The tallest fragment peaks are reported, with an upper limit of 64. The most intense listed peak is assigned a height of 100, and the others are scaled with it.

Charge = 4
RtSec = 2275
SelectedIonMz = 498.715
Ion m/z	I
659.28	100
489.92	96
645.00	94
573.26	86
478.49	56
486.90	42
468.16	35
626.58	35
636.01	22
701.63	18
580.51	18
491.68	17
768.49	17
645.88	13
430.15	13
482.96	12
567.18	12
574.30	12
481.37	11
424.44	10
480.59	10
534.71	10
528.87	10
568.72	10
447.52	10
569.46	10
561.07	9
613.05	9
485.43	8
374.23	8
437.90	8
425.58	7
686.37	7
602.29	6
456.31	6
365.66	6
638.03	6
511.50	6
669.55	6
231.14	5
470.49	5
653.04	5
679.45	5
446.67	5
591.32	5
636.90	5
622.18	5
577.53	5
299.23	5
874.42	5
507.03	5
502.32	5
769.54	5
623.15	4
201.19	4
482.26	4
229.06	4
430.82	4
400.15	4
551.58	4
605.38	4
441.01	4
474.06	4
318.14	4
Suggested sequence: QFDEAIEM[+15.9949]THHM[+15.9949]WER
Chance of being right: 0.99
Formula: C85H122N24O28S2
Monoisotopic mass: 1990.8302 Da
Backbone bonds with an ion: 5 of 14
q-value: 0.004
Order not shown by the fragments: Q1-D3, M8-R15
Identified fragments:
580.51: y8++
645.00: y9++
701.63: y10++
468.16: y10+++
491.68: y11+++
534.71: y12+++
591.32: b5
374.23: b3-NH3
686.37: b6-H2O
573.26: y13+++ or b5-H2O

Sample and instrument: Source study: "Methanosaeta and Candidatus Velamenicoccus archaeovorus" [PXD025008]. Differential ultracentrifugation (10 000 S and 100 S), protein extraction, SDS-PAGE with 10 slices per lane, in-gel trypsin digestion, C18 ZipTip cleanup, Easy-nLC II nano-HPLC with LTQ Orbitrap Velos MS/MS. The sample: run type: fraction series; organism: Methanosaeta and Candidatus Velamenicoccus archaeovorus (enrichment culture); material: cells; medium: methanogenic medium with limonene as carbon source; fraction: gel slice 10. Proteins were subjected to digestion with trypsin. How were the spectra acquired? On LTQ Orbitrap Velos, using CID. The fragment scans are low resolution (about ±0.5 m/z).